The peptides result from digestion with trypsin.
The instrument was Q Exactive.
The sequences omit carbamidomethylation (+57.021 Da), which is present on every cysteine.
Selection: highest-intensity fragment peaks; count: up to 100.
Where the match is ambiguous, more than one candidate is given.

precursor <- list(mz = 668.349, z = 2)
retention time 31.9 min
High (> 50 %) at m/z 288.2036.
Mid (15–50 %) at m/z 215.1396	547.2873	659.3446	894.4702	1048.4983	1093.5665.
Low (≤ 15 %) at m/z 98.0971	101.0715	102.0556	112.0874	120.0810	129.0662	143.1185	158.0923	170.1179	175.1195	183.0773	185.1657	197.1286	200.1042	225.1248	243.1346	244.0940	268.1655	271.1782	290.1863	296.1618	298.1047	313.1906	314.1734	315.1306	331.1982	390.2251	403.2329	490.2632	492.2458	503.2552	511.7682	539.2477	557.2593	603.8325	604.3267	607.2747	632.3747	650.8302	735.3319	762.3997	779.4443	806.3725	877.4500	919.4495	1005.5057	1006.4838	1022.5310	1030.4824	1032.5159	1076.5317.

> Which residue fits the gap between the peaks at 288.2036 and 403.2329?
Spacing 115.0293 -> aspartate (D), residue mass 115.0269.

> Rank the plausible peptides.
EIAQEFKSDLR
Match probability: 99%

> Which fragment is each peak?
101.0715 imm. Q
102.0556 a1
112.0874 imm. R-NH3
120.0810 imm. F
158.0923 y1-NH3
175.1195 y1
200.1042 internal-AQ
215.1396 a2
225.1248 b2-H2O
243.1346 b2
271.1782 y2-NH3
288.2036 y2
296.1618 b3-H2O
313.1906 internal-IAQ
314.1734 b3
403.2329 y3
490.2632 y4
492.2458 internal-EFKS
503.2552 y8-NH3++
511.7682 y8++
547.2873 y9++
603.8325 y10++
659.3446 prec-H2O++
877.4500 y7-NH3
894.4702 y7
1005.5057 y8-NH3
1022.5310 y8
1030.4824 b9-H2O
1048.4983 b9
1076.5317 y9-NH3
1093.5665 y9

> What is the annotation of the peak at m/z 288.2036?
The peak at m/z 288.2036 is y2: the last 2 residues (LR), charge 1+.

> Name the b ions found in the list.
b2, b3 and b9.